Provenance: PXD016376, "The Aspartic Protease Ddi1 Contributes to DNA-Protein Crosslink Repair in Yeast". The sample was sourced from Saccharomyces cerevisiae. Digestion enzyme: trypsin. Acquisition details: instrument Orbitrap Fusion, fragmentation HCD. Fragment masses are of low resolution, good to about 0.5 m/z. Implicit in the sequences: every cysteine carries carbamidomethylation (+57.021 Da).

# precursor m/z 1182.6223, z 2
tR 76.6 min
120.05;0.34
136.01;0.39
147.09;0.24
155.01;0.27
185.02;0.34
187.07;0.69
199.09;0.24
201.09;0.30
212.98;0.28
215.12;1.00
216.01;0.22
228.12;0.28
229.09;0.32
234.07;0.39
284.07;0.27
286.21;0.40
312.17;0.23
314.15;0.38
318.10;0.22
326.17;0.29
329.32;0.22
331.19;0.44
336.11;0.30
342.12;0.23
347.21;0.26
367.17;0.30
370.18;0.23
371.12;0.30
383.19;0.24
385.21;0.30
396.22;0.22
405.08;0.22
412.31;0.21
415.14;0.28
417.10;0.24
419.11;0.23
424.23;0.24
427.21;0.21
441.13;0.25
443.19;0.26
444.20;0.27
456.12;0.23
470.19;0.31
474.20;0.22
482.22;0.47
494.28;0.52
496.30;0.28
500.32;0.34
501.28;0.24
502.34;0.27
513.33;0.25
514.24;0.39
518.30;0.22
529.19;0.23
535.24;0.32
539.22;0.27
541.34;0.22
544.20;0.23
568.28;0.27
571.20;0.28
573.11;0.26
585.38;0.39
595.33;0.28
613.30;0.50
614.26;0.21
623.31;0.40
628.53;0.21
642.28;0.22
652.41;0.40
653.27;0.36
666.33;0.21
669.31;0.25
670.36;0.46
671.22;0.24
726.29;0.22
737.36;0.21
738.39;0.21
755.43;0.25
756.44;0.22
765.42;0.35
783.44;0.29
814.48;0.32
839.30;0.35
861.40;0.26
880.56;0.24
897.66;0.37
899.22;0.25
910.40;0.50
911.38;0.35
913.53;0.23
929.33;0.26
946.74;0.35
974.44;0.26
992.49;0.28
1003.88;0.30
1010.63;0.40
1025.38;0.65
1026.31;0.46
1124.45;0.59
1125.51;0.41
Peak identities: 147.09 y1 +K; 234.07 y2 +S; 347.21 y3 +L; 494.28 y4 +F; 623.31 y5 +E; 839.30 y7 +SE; 910.40 y8 +A; 1025.38 y9 +D; 1124.45 y10 +V; 215.12 b2 +TL; 314.15 b3 +V; 443.19 b4 +E; 500.32 b5 +G; 613.30 b6 +L; 670.36 b7 +G; 783.44 b8 +I; 1010.63 b10 +NL; 482.22 b5-H2O; 595.33 b6-H2O; 652.41 b7-H2O; 765.42 b8-H2O; 992.49 b10-H2O; 187.07 a2; 286.21 a3; 415.14 a4; 642.28 a7; 755.43 a8; 120.05 imm F; 614.26 b6 iso1; 671.22 b7 iso1; 911.38 y8 iso1; 1026.31 y9 iso1; 1125.51 y10 iso1
Best match: TLVEGLGINLMVVDASEEFLSK - 99%
Elemental formula: C105H174N24O35S | Mass error: +0.3 ppm | Explained intensity: 42% | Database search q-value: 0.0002 | Source protein: GMP synthase [glutamine-hydrolyzing] (GUA1, P38625) | Taxon: Saccharomyces cerevisiae